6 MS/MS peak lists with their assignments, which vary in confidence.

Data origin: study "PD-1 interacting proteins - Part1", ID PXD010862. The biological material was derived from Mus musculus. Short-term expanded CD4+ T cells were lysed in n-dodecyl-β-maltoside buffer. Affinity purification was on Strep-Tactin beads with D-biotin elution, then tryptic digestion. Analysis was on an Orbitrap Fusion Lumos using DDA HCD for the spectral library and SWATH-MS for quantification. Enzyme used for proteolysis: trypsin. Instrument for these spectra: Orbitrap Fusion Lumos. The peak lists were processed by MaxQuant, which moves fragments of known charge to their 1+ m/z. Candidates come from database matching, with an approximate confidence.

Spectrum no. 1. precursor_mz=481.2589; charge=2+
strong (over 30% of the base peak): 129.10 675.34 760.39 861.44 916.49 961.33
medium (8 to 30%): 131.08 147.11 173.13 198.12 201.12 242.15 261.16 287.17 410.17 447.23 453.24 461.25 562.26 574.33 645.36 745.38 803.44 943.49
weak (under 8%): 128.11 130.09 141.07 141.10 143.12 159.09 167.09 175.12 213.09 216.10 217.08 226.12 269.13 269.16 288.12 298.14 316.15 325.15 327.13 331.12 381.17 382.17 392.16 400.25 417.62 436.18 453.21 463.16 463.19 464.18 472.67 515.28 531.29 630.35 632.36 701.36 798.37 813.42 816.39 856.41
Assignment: (cam)-TKIDWNK
Confidence: 85%
Competing matches: another sequence or form, probability 15%
Backbone bonds with an ion: 6 of 6 | Neutral mass: 960.503 Da
Marked peaks: 129.10 y1-H2O; 130.09 y1-NH3; 131.08 a1; 147.11 y1; 159.09 Imm-W; 261.16 y2; 269.16 b2-H2O; 287.17 b2; 400.25 b3; 447.23 y3; 515.28 b4; 562.26 y4; 675.34 y5; 701.36 b5; 798.37 b6-NH3; 803.44 y6

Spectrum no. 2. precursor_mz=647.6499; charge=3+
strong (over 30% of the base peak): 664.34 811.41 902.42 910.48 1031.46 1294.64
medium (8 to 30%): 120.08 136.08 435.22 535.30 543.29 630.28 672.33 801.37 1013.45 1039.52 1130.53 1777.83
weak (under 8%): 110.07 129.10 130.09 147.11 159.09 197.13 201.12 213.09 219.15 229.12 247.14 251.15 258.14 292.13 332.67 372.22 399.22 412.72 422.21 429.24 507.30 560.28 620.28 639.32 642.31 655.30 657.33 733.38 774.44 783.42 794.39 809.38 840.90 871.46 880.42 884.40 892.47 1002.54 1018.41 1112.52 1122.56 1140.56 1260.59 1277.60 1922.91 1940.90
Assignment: HLGNIEFVETEENGPQK
Confidence: 99%
Backbone bonds with an ion: 13 of 16 | Neutral mass: 1939.928 Da
Marked peaks: 110.07 Imm-H; 120.08 Imm-F; 129.10 y1-H2O; 130.09 y1-NH3; 147.11 y1; 201.12 internal VE-CO; 219.15 internal FV-CO; 229.12 internal VE; 247.14 internal FV; 251.15 b2; 258.14 y2-NH3; 332.67 b6++; 372.22 y3; 422.21 b4; 429.24 y4; 507.30 a5; 535.30 b5; 543.29 y5; 655.30 y6-NH3; 664.34 b6; 672.33 y6; 783.42 a7; 794.39 b7-NH3; 801.37 y7; 811.41 b7; 884.40 y8-H2O; 892.47 b8-H2O; 902.42 y8; 910.48 b8; 1013.45 y9-H2O; 1031.46 y9; 1039.52 b9; 1112.52 y10-H2O; 1122.56 b10-H2O; 1130.53 y10; 1140.56 b10; 1277.60 y11

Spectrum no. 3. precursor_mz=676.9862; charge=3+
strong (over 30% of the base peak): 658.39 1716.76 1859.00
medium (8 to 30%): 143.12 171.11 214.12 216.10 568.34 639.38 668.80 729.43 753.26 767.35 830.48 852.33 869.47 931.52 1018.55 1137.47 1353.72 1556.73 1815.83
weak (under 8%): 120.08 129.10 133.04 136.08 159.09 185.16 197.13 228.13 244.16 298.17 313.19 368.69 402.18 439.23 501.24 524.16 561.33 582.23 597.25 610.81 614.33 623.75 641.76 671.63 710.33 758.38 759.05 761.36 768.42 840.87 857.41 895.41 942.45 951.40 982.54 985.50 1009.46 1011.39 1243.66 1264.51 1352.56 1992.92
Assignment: GGVVC(cam)GDLC(cam)ASTTAPVVSTR with a sodium ion in place of a proton (+21.982 Da); the site is not settled
Confidence: 40%
Competing matches: another sequence or form, probability 60%
Neutral mass: 2027.937 Da
Marked peaks: 133.04 Imm-C(cam); 197.13 internal PV; 214.12 b3; 313.19 b4; 561.33 y5; 658.39 y6; 729.43 y7; 830.48 y8; 931.52 y9; 1011.39 b10; 1018.55 y10; 1556.73 y15; 1716.76 y16; 1815.83 y17

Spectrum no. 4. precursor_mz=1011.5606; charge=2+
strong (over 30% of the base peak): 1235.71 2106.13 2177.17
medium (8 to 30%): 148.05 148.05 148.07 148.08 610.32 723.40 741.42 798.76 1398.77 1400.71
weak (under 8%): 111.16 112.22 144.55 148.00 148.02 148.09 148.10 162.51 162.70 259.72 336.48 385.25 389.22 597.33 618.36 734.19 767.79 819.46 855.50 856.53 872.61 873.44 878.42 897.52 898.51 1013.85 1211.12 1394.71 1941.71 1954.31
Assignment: IDPDAFITRHLDQIIPR selected as M+2
Confidence: 50%
Competing matches: another sequence or form, probability 50%
Neutral mass: 2021.107 Da (M+2 peak)
Marked peaks: 385.25 y3; 723.40 y6-H2O; 741.42 y6; 873.44 b8; 1394.71 b12

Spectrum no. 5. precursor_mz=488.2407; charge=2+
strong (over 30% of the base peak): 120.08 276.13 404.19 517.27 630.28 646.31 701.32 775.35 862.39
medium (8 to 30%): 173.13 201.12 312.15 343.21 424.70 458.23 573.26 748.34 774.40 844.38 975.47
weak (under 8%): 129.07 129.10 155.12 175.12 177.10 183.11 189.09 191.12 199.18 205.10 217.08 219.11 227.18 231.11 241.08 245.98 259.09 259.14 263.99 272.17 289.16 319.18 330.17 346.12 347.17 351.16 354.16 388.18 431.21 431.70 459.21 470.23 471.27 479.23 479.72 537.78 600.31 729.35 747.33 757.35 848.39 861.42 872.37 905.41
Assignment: LSEELS(fo)GGR
Confidence: 90%
Backbone bonds with an ion: 7 of 8 | Neutral mass: 974.467 Da
Marked peaks: 173.13 a2; 175.12 y1; 183.11 b2-H2O; 189.09 internal SE-CO; 201.12 b2; 217.08 internal SE; 241.08 internal EE-H2O; 259.09 internal EE; 259.14 y5++; 289.16 y3; 312.15 b3-H2O; 330.17 b3; 346.12 internal SEE; 388.18 y7++; 404.19 y4; 431.21 a4; 431.70 y8++; 459.21 b4; 479.23 parent-H2O++; 479.72 parent-NH3++; 517.27 y5; 646.31 y6; 757.35 y7-H2O; 775.35 y7; 844.38 y8-H2O; 862.39 y8; 975.47 parent

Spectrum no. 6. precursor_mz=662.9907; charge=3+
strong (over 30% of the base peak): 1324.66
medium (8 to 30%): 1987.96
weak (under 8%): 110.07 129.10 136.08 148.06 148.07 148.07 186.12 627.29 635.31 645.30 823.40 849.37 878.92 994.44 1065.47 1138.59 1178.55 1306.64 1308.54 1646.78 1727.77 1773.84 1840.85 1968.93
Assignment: NVQDAIADAEQRGEHALK with a sodium ion in place of a proton (+21.982 Da) (unlocalised)
Confidence: 40%
Competing matches: another sequence or form, probability 60%
Neutral mass: 1985.950 Da
Marked peaks: 110.07 Imm-H; 129.10 y1-H2O; 186.12 a2; 645.30 b6-H2O; 823.40 y15++; 849.37 b8; 1138.59 y10; 1306.64 y12-H2O; 1324.66 y12; 1727.77 b16; 1773.84 y16; 1840.85 b17